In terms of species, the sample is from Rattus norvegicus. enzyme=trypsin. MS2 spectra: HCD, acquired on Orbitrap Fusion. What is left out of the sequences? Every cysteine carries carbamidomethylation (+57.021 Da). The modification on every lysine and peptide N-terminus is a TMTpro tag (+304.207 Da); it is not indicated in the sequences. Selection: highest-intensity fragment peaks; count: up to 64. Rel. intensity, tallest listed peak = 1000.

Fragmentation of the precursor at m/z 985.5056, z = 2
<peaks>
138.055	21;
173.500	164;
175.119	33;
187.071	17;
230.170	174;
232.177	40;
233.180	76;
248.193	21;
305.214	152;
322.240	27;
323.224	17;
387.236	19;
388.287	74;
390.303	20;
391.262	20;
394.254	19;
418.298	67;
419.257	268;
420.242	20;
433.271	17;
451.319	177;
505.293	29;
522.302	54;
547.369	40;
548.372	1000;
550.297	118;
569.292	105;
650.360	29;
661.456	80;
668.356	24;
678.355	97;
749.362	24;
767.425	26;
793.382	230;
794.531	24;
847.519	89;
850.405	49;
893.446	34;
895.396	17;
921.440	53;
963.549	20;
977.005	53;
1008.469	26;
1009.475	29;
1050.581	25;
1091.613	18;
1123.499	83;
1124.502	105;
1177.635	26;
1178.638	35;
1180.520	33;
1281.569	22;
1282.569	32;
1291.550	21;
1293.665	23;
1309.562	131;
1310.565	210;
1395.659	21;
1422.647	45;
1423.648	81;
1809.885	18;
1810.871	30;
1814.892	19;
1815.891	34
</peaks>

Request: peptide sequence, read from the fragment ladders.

Precursor m/z 985.5056 at 2+ works out to 1968.997 Da neutral mass.

The y series is read from the C-terminus and starts from water plus a proton (19.018):
y1 451.319: +432.301 = K(+304.21)
y2 548.372: +97.053 = P
y3 661.456: +113.084 = L/I
y ion 847.519: +186.063 = a gap, perhaps W, or A + D, or E + G
y ion 1177.635: +330.116 = residues not identified by this step
Last y -> MH+ (whole peptide): 792.37 = residues not identified by this step

b series, N-terminal residue first, counted from a proton (1.007):
b1 419.257: +418.250 = N with the terminal +304.21
b2 550.297: +131.040 = M
b3 678.355: +128.058 = Q
b4 793.382: +115.027 = D
b5 850.405: +57.023 = G
b6 921.440: +71.035 = A
b7 1008.469: +87.029 = S
b8 1123.499: +115.030 = D
b9 1180.520: +57.021 = G
b10 1309.562: +129.042 = E
b11 1422.647: +113.085 = L/I
(MH+ - H2O) less the final b ion: 529.35 = a gap, perhaps K(+304.21) + P

Match = NMQDGASDGEIPK, mass (calc.) = 1969.007 Da. Telling L from I takes more than these masses.

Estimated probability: 99%
Fragment assignments:
ion	m/z
internal GE	187.07
intact tag	305.21
a1	391.26
b1	419.26
y1	451.32
a2	522.30
y2	548.37
b2	550.30
a3	650.36
y3	661.46
b3	678.36
b4	793.38
y5	847.52
b5	850.41
a6	893.45
b6	921.44
b7	1008.47
b7 iso1	1009.48
b8	1123.50
b8 iso1	1124.50
y9	1177.64
y9 iso1	1178.64
b9	1180.52
a10	1281.57
a10 iso1	1282.57
b10-H2O	1291.55
b10	1309.56
b11	1422.65